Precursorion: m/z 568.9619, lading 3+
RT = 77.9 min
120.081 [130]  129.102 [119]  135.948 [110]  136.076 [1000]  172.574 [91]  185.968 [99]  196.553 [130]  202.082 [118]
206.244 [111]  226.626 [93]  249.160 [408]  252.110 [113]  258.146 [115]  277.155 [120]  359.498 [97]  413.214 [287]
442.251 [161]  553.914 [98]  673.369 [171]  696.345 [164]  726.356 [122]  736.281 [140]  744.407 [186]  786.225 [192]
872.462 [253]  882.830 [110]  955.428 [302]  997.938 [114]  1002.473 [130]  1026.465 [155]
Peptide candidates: {"YLNSGAGGLGAAFIHEK": "90%"}
Molecular formula: C77H117N21O23 | Calculated monoisotopic mass: 1703.8631 Da | Precursor error: +0.4 ppm | Explained intensity: 53% | Bonds covered: 5 of 16 | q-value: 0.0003 | Order not fixed by the main ion series: Y1-L2, N3-L9, G10-A11, F13-I14, H15-K17
Interpreted peaks: 413.214 = y3 | 673.369 = y5 | 744.407 = y6 | 872.462 = y8 | 277.155 = b2 | 129.102 = y1-H2O | 258.146 = y2-H2O | 249.160 = a2 | 202.082 = internal NS | 120.081 = imm F | 136.076 = imm Y

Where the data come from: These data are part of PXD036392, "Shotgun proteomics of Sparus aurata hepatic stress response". The specimen is from Sparus aurata. Recorded for this sample: material: liver; trial: hypoxia; time: 48 h. Cleavage enzyme: trypsin. Analysis was carried out on Q Exactive.